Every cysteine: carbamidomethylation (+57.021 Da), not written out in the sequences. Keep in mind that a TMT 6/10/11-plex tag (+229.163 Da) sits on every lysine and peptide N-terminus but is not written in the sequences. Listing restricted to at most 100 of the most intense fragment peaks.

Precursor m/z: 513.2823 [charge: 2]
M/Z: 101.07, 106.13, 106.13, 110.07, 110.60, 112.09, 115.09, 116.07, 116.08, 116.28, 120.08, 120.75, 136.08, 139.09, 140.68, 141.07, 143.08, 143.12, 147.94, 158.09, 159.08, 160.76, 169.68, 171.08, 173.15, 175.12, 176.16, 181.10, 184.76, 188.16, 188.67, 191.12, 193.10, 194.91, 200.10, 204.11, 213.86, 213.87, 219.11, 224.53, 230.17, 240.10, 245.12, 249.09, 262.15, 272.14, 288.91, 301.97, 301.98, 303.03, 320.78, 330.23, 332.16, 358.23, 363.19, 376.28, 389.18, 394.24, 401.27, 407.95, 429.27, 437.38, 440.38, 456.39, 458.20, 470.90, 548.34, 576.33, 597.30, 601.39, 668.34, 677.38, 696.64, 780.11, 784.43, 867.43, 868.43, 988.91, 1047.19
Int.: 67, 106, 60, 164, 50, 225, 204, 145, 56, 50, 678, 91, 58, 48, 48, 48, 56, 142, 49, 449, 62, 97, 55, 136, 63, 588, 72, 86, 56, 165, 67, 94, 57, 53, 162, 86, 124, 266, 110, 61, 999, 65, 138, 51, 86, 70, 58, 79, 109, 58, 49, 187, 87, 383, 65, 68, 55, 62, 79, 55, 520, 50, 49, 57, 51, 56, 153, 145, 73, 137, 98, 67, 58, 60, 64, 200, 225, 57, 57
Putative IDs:
#1 QAFTSSR (confidence 0.98)
PTMs: only the fixed ones
Monoisotopic mass: 1024.5504 Da
Explained intensity: 49%
Bond coverage: 6 of 6
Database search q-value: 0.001
Precursor neutral mass: 1024.550 Da
Stretches of unproven order: none
Interpreted peaks: 175.12: y(1), 262.15: y(2), 597.30: y(5), 668.34: y(6), 358.23: b(1), 429.27: b(2), 576.33: b(3), 677.38: b(4), 158.09: y(1)-NH3, 245.12: y(2)-NH3, 332.16: y(3)-NH3, 330.23: a(1), 401.27: a(2), 548.34: a(3), 101.07: immonium Q, 112.09: immonium R-NH3, 120.08: immonium F, 230.17: whole tag

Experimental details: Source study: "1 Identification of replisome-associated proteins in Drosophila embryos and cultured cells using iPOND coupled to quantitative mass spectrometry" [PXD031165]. The specimen is from Drosophila melanogaster. Recorded for this sample: material: whole embryos; time: 3-5 h after egg laying (post-MZT); extract: iPOND streptavidin pull-down of EdU-labelled nascent chromatin; multiplexed conditions: EdU pulse and thymidine chase replicates. Digestion protease: trypsin. The spectra were recorded with HCD fragmentation.